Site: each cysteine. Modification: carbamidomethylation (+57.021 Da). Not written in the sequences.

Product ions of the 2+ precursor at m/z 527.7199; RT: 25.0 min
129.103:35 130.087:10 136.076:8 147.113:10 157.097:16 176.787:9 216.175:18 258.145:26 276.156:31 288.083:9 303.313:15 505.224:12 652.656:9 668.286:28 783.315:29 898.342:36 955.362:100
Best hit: VGDDYNDEK [confident]
Mods: none
Molecular formula: C43H63N11O20
Theoretical neutral mass: 1053.4251 Da
Mass error: +0.2 ppm
Bonds covered: 7 of 8
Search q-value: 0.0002
Order not shown by the fragments: N6-D7
What each peak is: 147.11: y(1), 276.16: y(2), 505.22: y(4), 668.29: y(5), 783.32: y(6), 898.34: y(7), 955.36: y(8), 157.10: b(2), 130.09: y(1)-NH3, 258.15: y(2)-H2O, 129.10: a(2), 288.08: internal GDD, 136.08: Y immonium

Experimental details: Proteins were digested with trypsin. The mass spectrometer used for acquisition was Q Exactive HF.